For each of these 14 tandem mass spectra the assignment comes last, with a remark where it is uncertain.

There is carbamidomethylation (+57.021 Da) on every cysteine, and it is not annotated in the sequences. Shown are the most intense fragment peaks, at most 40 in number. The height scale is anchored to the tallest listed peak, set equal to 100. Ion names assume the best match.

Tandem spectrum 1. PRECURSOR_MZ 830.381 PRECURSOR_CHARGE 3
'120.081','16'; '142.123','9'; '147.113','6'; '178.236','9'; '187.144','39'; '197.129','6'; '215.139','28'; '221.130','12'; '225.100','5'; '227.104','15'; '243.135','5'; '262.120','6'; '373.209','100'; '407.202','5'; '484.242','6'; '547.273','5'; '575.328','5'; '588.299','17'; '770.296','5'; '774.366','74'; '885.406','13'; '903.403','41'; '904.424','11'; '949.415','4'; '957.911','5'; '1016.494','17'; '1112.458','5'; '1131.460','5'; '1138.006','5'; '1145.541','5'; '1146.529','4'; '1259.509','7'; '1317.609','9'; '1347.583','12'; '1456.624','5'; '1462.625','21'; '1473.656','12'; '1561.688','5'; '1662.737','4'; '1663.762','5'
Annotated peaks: y1 = 147.113, y3 = 373.209, y5 = 588.299, y7 = 774.366, y8 = 903.403, y9 = 1016.494, y10 = 1145.541, y12 = 1347.583, y13 = 1462.625, y14 = 1561.688, y15 = 1662.737, y17 2+ = 957.911, y20 2+ = 1138.006, b2 = 215.139, b5 = 575.328, b13 = 1473.656, y4-NH3 = 484.242, y8-H2O = 885.406, y17-NH3 2+ = 949.415, b2-H2O = 197.129, b13-NH3 = 1456.624, a2 = 187.144, internal PE = 227.104, internal EL = 243.135, internal FN = 262.120, Imm-F = 120.081
Suggested sequence: ITFNVN(+0.98)HTVDSDELEGESQPEK
P(correct): 0.85
Competing matches: ITFN(+0.98)VNHTVDSDELEGESQPEK [0.10]
Theoretical neutral mass: 2488.1242 Da; Matched intensity: 83%; From protein: Complement component 1 Q subcomponent-binding protein, mitochondrial isoform X1 (LOC113501991, A0A7E5WEL8); Species: Trichoplusia ni; Observed mass: 2488.121 Da

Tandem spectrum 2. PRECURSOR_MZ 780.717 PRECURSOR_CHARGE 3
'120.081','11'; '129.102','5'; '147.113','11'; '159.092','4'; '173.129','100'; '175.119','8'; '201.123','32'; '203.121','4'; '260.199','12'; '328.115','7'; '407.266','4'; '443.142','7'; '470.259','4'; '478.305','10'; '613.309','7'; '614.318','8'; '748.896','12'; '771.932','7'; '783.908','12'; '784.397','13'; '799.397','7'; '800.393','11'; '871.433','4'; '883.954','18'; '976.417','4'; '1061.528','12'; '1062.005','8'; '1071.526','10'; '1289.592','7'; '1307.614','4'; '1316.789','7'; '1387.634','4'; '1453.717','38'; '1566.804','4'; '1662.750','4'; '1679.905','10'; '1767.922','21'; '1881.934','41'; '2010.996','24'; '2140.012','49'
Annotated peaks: y1 = 147.113, y2 = 260.199, y3 = 407.266, y4 = 478.305, y12 = 1453.717, y13 = 1566.804, y13 2+ = 783.908, y14 = 1679.905, y15 2+ = 883.954, y16 = 1881.934, y17 = 2010.996, y18 = 2140.012, b2 = 201.123, y1-H2O = 129.102, y18-H2O 2+ = 1061.528, y18-NH3 2+ = 1062.005, a2 = 173.129, Imm-F = 120.081
Suggested sequence: TVEEN(+0.98)SILGEFNREQDAFIK
P(correct): 0.95
Theoretical neutral mass: 2339.1281 Da; Matched intensity: 71%; Observed mass: 2339.129 Da

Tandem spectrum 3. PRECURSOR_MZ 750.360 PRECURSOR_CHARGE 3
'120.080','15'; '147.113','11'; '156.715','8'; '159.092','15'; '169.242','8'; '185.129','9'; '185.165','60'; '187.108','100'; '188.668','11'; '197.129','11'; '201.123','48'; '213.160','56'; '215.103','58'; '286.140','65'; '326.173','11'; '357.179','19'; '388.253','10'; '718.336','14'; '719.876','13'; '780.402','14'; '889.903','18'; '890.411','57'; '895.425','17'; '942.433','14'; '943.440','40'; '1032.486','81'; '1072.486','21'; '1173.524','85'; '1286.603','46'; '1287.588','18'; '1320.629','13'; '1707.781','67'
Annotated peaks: y6 = 780.402, y7 = 895.425, y8 = 1032.486, y14 = 1707.781, y15 2+ = 889.903, b2 = 215.103, b3 = 286.140, b4 = 357.179, a2 = 187.108, internal AL = 185.129, internal SI = 201.123, Imm-W = 159.092, y15 2+ iso1 = 890.411
Suggested sequence: DVAALASWDSSIHDSQYLNR as its M+1 isotope
P(correct): 0.90
Theoretical neutral mass: 2247.0556 Da; Matched intensity: 55%; From protein: Kinesin-like protein KIF13A isoform X1 (LOC113501815, A0A7E5WDX4); Species: Trichoplusia ni; Observed mass: 2248.058 Da (M+1 peak)

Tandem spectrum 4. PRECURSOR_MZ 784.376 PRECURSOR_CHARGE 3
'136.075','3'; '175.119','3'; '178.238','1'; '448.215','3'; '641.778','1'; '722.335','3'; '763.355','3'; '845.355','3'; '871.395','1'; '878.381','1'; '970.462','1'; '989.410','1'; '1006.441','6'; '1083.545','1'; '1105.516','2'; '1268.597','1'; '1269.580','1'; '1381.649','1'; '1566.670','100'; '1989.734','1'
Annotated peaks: y1 = 175.119, y4 = 448.215, y7 = 763.355, y8 = 878.381, y9 = 1006.441, y10 = 1105.516, y11 = 1268.597, y12 = 1381.649, b8 = 871.395, b9 = 970.462, b10 = 1083.545, y9-NH3 = 989.410, Imm-Y = 136.075
Suggested sequence: NTGLQN(+0.98)QNVLYVQDSLDGESR
P(correct): 0.30
Competing matches: NTGLQNQN(+0.98)VLYVQDSLDGESR [0.30]; N(+0.98)TGLQNQNVLYVQDSLDGESR [0.20]
Observed mass: 2350.106 Da

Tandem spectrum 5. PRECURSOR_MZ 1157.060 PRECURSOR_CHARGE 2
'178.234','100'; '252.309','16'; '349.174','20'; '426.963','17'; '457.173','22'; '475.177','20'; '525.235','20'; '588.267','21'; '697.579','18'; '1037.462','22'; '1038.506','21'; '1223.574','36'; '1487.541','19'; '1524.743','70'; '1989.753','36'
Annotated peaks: y3 = 349.174, y10 = 1037.462, y12 = 1223.574, y15 = 1524.743, b5 = 475.177, b6 = 588.267, b5-H2O = 457.173
Suggested sequence: DGTSNISLSTLSVNSAETSVSDK as its M+1 isotope
P(correct): 0.90
Theoretical neutral mass: 2311.1027 Da; Matched intensity: 46%; From protein: GTPase-activating protein and VPS9 domain-containing protein 1 (LOC113494592, A0A7E5VKT0); Species: Trichoplusia ni; Observed mass: 2312.105 Da (M+1 peak)

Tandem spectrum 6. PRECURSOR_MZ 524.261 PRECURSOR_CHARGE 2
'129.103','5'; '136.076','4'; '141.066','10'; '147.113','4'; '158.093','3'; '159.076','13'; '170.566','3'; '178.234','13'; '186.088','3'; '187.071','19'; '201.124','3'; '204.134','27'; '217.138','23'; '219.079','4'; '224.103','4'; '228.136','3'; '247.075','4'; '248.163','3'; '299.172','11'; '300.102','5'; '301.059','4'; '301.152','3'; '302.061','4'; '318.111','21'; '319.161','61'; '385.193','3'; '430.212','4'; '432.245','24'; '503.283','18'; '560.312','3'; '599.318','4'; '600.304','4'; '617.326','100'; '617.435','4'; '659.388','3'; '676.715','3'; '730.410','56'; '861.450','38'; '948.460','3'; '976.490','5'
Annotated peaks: y1 = 147.113, y2 = 204.134, y3 = 319.161, y4 = 432.245, y5 = 503.283, y6 = 617.326, y7 = 730.410, y8 = 861.450, b2 = 187.071, b3 = 318.111, y1-H2O = 129.103, y3-H2O = 301.152, y6-NH3 = 600.304, b3-H2O = 300.102, a2 = 159.076, internal NA-CO = 158.093, internal NA = 186.088, internal DM-CO = 219.079, internal IN = 228.136, internal DM = 247.075, internal INA = 299.172, internal MINA = 430.212
Suggested sequence: ADMINALN(+0.98)GK
P(correct): 0.99
Theoretical neutral mass: 1046.5066 Da; Matched intensity: 81%; From protein: DNA polymerase alpha subunit B (LOC113498921, A0A7E5W2Z9); Species: Trichoplusia ni; Observed mass: 1046.507 Da

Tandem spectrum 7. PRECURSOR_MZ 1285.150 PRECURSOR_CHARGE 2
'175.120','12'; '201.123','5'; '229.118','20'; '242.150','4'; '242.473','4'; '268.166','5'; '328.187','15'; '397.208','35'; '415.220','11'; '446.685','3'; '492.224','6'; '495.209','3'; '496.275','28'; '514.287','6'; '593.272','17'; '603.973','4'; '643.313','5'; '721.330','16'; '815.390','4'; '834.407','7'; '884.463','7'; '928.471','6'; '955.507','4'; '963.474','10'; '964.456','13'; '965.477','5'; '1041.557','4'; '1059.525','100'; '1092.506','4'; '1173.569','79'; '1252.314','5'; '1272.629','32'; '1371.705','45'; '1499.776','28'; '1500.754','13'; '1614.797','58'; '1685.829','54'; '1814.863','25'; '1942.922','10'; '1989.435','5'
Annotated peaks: y1 = 175.120, y4 = 492.224, y5 = 593.272, y6 = 721.330, y7 = 834.407, y9 = 1059.525, y10 = 1173.569, y11 = 1272.629, y12 = 1371.705, y13 = 1499.776, y14 = 1614.797, y15 = 1685.829, y16 = 1814.863, y17 = 1942.922, b2 = 229.118, b3 = 328.187, b4 = 415.220, b5 = 514.287, b8 = 884.463, b9 = 955.507, b4-H2O = 397.208, b5-H2O = 496.275, a2 = 201.123, internal LQ = 242.150
Suggested sequence: DLVSVLQEAN(+0.98)QVVNPQLQTMADR
P(correct): 0.75
Competing matches: DLVSVLQEANQ(+0.98)VVNPQLQTMADR [0.20]
Observed mass: 2568.285 Da

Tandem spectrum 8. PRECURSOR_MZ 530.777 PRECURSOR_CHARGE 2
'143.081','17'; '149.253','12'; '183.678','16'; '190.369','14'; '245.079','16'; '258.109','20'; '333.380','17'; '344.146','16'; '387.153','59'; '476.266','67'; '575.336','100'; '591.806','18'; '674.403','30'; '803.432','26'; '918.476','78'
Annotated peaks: y4 = 476.266, y5 = 575.336, y6 = 674.403, y8 = 918.476, b1 = 143.081, b2 = 258.109, b3 = 387.153, internal DE = 245.079, internal DEV = 344.146
Suggested sequence: (+43.01)-VDEVVGIMR
P(correct): 0.85
Theoretical neutral mass: 1059.5383 Da; Matched intensity: 80%; Observed mass: 1059.539 Da

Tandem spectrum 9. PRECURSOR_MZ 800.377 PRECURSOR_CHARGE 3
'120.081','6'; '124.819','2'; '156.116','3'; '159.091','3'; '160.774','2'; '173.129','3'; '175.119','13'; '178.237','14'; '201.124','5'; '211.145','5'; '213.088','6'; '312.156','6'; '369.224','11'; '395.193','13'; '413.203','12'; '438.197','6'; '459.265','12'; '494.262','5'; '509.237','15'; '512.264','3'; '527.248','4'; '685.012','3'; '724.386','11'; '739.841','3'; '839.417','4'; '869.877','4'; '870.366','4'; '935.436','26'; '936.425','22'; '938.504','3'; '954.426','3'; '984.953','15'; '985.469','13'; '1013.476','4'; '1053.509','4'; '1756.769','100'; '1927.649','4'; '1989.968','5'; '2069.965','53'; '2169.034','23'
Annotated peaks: y1 = 175.119, y6 = 724.386, y7 = 839.417, y16 = 1756.769, y17 2+ = 935.436, y18 2+ = 984.953, y19 = 2069.965, y20 = 2169.034, y16-H2O 2+ = 869.877, y16-NH3 2+ = 870.366, b2-H2O = 213.088, b3-H2O = 312.156, b4-H2O = 413.203, b5-H2O = 512.264, internal TV-CO = 173.129, internal TV = 201.124, internal LP = 211.145, Imm-F = 120.081
Suggested sequence: ETVTVLPGASFFSSDDSFAMIR with a sodium ion in place of a proton (+21.982 Da) (unlocalised)
P(correct): 0.40
Observed mass: 2398.109 Da

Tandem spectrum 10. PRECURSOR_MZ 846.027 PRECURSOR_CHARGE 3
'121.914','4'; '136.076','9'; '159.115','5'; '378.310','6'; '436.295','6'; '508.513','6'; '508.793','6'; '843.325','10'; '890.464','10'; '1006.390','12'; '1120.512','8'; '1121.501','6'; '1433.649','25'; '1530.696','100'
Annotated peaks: y8 = 890.464, y10 = 1120.512, y13 = 1433.649, y14 = 1530.696, b8 = 843.325, b9 = 1006.390, Imm-Y = 136.076
Suggested sequence: GTAHCANMYPPSEN(+0.98)DSSELVEAR
P(correct): 0.55
Observed mass: 2535.059 Da

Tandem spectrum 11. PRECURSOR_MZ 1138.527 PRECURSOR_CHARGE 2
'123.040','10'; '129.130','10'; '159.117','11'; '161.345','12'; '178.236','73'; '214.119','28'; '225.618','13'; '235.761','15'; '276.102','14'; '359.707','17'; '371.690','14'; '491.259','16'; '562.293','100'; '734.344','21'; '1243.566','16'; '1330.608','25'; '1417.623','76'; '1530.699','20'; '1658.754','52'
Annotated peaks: y5 = 491.259, y6 = 562.293, y8 = 734.344, y13 = 1243.566, y14 = 1330.608, y15 = 1417.623, y16 = 1530.699, y18 = 1658.754, b2 = 214.119, internal M(+15.99)GA = 276.102
Suggested sequence: NVASVM(+15.99)GALSSTSSSFGN(+0.98)AAASSR
P(correct): 0.90
Theoretical neutral mass: 2275.0387 Da; Matched intensity: 68%; From protein: Phosphatidylinositol-binding clathrin assembly protein LAP isoform X1 (LOC113499322, A0A7E5W4X5); Species: Trichoplusia ni; Observed mass: 2275.039 Da

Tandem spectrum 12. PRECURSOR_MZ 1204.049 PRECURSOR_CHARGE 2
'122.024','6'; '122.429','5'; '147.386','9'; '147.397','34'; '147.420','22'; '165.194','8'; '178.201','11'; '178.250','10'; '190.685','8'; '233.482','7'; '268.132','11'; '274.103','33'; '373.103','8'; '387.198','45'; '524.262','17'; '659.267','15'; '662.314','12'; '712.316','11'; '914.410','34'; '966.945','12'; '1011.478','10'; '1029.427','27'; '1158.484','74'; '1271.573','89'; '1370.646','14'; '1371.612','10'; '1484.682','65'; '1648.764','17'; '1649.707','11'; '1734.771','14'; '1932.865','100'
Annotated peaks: y3 = 387.198, y4 = 524.262, y6 = 712.316, y8 = 914.410, y9 = 1029.427, y10 = 1158.484, y11 = 1271.573, y12 = 1370.646, y13 = 1484.682, y15 = 1734.771, y17 = 1932.865, y17 2+ = 966.945, b3 = 274.103, internal PTSYNV = 662.314
Suggested sequence: DGTISPTSYNVIEDTTGMHPDR as its M+1 isotope
P(correct): 0.99
Theoretical neutral mass: 2405.0805 Da; Matched intensity: 73%; From protein: Piwi-like protein Siwi (LOC113497222, A0A7E5VWI4); Species: Trichoplusia ni; Observed mass: 2406.083 Da (M+1 peak)

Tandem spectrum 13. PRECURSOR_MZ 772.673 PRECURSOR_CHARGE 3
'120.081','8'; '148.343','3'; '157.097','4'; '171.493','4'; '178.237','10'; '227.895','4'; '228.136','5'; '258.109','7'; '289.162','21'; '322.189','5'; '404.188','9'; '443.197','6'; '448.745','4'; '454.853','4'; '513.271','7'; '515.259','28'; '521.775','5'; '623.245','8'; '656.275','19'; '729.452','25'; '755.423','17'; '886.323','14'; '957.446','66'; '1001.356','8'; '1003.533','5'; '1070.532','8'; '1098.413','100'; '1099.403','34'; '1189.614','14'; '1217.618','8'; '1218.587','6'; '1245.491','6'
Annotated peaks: y2 = 289.162, y3 = 404.188, y5 = 656.275, y7 = 886.323, y8 = 1001.356, y9 = 1098.413, y10 = 1245.491, y10 2+ = 623.245, b4 = 515.259, b8 = 957.446, b9 = 1070.532, b10 = 1217.618, internal DPMV = 443.197, Imm-F = 120.081
Suggested sequence: KRDDPMVDLFPDDDHDDNR as its M+1 isotope
P(correct): 0.99
Theoretical neutral mass: 2313.9920 Da; Matched intensity: 65%; Observed mass: 2314.997 Da (M+1 peak)

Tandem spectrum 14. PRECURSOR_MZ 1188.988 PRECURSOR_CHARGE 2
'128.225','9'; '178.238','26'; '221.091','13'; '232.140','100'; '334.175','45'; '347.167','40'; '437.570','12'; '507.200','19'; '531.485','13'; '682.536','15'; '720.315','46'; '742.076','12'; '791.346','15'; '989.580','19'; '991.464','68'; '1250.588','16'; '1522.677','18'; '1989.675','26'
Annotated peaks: y2 = 232.140, y3 = 347.167, y4 = 507.200, y6 = 720.315, y7 = 791.346, y9 = 991.464, y14 = 1522.677, b2 = 221.091, b3 = 334.175
Suggested sequence: GYLMCDDGTNCVSLANVCN(+0.98)GR
P(correct): 0.90
Theoretical neutral mass: 2375.9603 Da; Matched intensity: 71%; From protein: Sortilin-related receptor (LOC113495973, A0A7E5VR08); Species: Trichoplusia ni; Observed mass: 2375.961 Da

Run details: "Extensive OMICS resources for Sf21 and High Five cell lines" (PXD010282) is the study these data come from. Species listed for the study: Spodoptera frugiperda and Trichoplusia ni. Proteolytic enzyme: trypsin. Where isotope peaks gave a fragment's charge, it was converted to its singly charged m/z.